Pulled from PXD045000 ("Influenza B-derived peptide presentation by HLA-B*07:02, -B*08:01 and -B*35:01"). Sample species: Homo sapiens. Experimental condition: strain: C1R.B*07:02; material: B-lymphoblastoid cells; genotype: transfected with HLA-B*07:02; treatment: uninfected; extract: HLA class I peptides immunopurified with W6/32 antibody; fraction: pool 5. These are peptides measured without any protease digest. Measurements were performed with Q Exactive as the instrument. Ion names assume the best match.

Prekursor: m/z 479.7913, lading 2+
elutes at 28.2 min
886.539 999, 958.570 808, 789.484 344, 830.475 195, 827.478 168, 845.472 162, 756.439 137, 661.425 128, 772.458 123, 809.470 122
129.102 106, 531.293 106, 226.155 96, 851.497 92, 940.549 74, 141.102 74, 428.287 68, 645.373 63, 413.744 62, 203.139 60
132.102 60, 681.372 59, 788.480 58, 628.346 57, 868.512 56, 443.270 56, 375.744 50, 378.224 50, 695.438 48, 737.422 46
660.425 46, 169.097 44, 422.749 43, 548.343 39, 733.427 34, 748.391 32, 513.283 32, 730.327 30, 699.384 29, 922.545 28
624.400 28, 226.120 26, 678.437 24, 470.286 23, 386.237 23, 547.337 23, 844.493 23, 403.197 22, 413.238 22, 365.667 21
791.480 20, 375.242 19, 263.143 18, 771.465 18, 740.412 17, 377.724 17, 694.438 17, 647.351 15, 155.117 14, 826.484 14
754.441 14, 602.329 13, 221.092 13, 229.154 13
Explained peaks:
m/z 132.102: y1
m/z 203.139: y2
m/z 428.287: y4
m/z 733.427: y7
m/z 830.475: y8
m/z 226.155: b2
m/z 531.293: b5
m/z 628.346: b6
m/z 756.439: b7
m/z 827.478: b8
m/z 513.283: b5-H2O
m/z 809.470: b8-H2O
m/z 958.570: p
m/z 403.197: internal PGTF
Proposed peptide: KPGTFPKAL
Confidence: very strong, 99%
Matched intensity: 37%
Bonds covered: 6 of 8
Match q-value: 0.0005
Order not shown by the fragments: G3-F5